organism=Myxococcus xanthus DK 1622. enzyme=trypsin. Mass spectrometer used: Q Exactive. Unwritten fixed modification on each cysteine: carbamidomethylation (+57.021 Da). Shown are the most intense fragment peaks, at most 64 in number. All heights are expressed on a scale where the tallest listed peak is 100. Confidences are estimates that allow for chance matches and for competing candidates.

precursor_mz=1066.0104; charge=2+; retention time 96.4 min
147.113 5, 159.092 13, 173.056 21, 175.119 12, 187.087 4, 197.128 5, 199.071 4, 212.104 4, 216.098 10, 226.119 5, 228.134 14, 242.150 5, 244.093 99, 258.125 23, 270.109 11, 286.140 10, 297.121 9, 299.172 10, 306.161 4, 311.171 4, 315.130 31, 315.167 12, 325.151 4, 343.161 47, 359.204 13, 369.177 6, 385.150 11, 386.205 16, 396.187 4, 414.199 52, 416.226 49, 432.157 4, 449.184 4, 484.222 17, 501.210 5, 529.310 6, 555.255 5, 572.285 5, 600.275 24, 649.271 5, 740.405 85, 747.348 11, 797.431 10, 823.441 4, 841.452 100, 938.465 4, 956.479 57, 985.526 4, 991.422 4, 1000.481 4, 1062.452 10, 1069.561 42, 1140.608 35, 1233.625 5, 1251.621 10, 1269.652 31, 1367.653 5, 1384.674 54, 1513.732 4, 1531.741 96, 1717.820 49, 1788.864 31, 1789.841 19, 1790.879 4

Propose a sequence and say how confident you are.
DGAVAWFDEALDTPNLGPSR, 0.99

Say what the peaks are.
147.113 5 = n/a, 159.092 13 = immonium W, 173.056 21 = b2, 175.119 12 = y1, 187.087 4 = n/a, 197.128 5 = n/a, 199.071 4 = n/a, 212.104 4 = internal-PN, 216.098 10 = a3, 226.119 5 = n/a, 228.134 14 = internal-NL, 242.150 5 = internal-AVA, 244.093 99 = b3, 258.125 23 = internal-AW, 270.109 11 = n/a, 286.140 10 = n/a, 297.121 9 = n/a, 299.172 10 = internal-GAVA, 306.161 4 = n/a, 311.171 4 = n/a, 315.130 31 = n/a, 315.167 12 = a4, 325.151 4 = b4-H2O, 343.161 47 = b4, 359.204 13 = y3, 369.177 6 = n/a, 385.150 11 = n/a, 386.205 16 = a5, 396.187 4 = b5-H2O, 414.199 52 = b5, 416.226 49 = y4, 432.157 4 = n/a, 449.184 4 = internal-WFD, 484.222 17 = n/a, 501.210 5 = n/a, 529.310 6 = y5, 555.255 5 = n/a, 572.285 5 = a6, 600.275 24 = b6, 649.271 5 = n/a, 740.405 85 = y7, 747.348 11 = b7, 797.431 10 = n/a, 823.441 4 = y8-H2O, 841.452 100 = y8, 938.465 4 = y9-H2O, 956.479 57 = y9, 985.526 4 = n/a, 991.422 4 = b9, 1000.481 4 = n/a, 1062.452 10 = b10, 1069.561 42 = y10, 1140.608 35 = y11, 1233.625 5 = n/a, 1251.621 10 = n/a, 1269.652 31 = y12, 1367.653 5 = y13-NH3, 1384.674 54 = y13, 1513.732 4 = y14-H2O, 1531.741 96 = y14, 1717.820 49 = y15, 1788.864 31 = y16, 1789.841 19 = n/a, 1790.879 4 = n/a

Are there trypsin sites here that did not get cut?
None were missed.